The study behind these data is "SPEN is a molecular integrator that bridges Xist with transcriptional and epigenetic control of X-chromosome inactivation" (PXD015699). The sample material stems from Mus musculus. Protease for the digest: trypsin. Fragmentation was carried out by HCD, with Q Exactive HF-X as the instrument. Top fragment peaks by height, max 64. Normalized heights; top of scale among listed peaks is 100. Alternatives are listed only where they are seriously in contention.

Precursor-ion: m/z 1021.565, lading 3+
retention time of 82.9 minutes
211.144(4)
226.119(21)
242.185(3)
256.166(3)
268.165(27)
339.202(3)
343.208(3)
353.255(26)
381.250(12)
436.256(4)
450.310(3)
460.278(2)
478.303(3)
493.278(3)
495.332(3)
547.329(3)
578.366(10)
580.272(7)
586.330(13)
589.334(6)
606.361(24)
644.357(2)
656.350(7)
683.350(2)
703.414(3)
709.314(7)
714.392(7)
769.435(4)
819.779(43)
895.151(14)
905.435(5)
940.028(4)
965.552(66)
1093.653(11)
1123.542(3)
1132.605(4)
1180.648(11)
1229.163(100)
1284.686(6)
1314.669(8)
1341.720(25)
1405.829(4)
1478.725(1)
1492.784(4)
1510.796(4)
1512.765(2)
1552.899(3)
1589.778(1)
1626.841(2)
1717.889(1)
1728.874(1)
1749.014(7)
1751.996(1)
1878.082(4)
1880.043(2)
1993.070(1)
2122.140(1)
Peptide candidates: {"LGPLPQPPAAQDEPVFAQLKPVLGAANPAR": 0.98}
Molecular formula: C140H224N38O39 | Monoisotopic mass: 3061.6713 Da | Intensity explained: 77% | Cleavages seen: 16 of 29 | Source protein: Krueppel-like factor 5 (Klf5, Q9Z0Z7) | Protein's organism: Mus musculus | Neutral mass: 3061.673 Da | Residues the ladder does not order: L1-P3, P8-Q11, P14-V15, Q18-L19, P21-V22, G24-N27, P28-R30
Ions assigned:
211.144(4) (int PL)
226.119(21) (int PQ)
242.185(3) (int LK)
256.166(3) (none)
268.165(27) (b3)
339.202(3) (int LPQ)
343.208(3) (y3)
353.255(26) (a4)
381.250(12) (b4)
436.256(4) (int PLPQ)
450.310(3) (a5)
460.278(2) (none)
478.303(3) (b5)
493.278(3) (none)
495.332(3) (none)
547.329(3) (y11^2)
578.366(10) (a6)
580.272(7) (int PPAAQD)
586.330(13) (none)
589.334(6) (b6-NH3)
606.361(24) (b6)
644.357(2) (none)
656.350(7) (y7)
683.350(2) (none)
703.414(3) (b7)
709.314(7) (none)
714.392(7) (none)
769.435(4) (y8)
819.779(43) (none)
895.151(14) (none)
905.435(5) (none)
940.028(4) (none)
965.552(66) (y10)
1093.653(11) (y11)
1123.542(3) (none)
1132.605(4) (none)
1180.648(11) (y23^2)
1229.163(100) (y24^2)
1284.686(6) (y25-NH3^2)
1314.669(8) (b13)
1341.720(25) (y26^2)
1405.829(4) (y14)
1478.725(1) (none)
1492.784(4) (b15-H2O)
1510.796(4) (b15)
1512.765(2) (none)
1552.899(3) (y15)
1589.778(1) (none)
1626.841(2) (none)
1717.889(1) (none)
1728.874(1) (b17)
1749.014(7) (y17)
1751.996(1) (none)
1878.082(4) (y18)
1880.043(2) (none)
1993.070(1) (y19)
2122.140(1) (none)